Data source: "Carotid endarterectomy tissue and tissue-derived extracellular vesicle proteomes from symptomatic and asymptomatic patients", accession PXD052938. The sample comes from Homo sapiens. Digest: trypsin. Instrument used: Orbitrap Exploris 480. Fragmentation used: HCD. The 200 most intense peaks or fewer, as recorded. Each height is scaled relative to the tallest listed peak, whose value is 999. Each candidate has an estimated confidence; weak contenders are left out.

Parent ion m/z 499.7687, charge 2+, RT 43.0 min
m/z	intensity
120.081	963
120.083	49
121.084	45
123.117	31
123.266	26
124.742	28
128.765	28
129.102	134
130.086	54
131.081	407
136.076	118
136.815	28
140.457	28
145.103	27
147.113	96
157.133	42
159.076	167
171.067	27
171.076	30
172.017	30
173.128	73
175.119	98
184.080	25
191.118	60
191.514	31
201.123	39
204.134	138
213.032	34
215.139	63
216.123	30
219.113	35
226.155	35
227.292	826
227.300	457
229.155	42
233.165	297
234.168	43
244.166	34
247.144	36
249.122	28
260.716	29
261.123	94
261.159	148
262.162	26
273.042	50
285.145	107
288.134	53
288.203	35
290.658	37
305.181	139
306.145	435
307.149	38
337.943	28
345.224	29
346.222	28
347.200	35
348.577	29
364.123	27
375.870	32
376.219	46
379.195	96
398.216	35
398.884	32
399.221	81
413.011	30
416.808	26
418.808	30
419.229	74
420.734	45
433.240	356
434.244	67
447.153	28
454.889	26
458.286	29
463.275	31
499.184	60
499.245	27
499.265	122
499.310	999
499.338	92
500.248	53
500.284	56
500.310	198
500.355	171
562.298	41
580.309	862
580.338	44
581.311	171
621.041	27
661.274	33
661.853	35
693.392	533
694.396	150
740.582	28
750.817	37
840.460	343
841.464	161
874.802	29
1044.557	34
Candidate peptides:
#1 SAFLFGATGK (prob. 99%)
Modifications: none | Elemental formula: C47H71N11O13 | Calculated monoisotopic mass: 997.5233 Da | Precursor mass error: -0.4 ppm | Cleavages seen: 8 of 9 | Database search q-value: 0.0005 | Protein match: Amine oxidase [copper-containing] 3 (AOC3, Q16853) | Position in protein: 497-506 | Measured neutral mass: 997.523 Da | Cleavage: one end was not made by the enzyme | Order not shown by the fragments: S1-A2
Annotated peaks: 120.081 immonium F, 580.309 y6, 693.392 y7, 306.145 b3, 131.081 a2, 433.240 y5, 840.460 y8, 233.165 FL-CO internal, 581.311 y6 M+1, 159.076 b2, 841.464 y8 M+1, 694.396 y7 M+1, 261.159 FL internal, 305.181 y3, 204.134 y2, 129.102 y1-H2O, 147.113 y1, 419.229 b4, 434.244 y5 M+1, 191.118 AF-CO internal, 130.086 y1-NH3, 288.134 b3-H2O, 376.219 y4, 121.084 immonium F M+1, 420.734 y8++, 234.168 FL-CO internal M+1, 562.298 y6-H2O, 307.149 b3 M+1, 290.658 y6++, 219.113 AF internal, 347.200 y7++, 262.162 FL internal M+1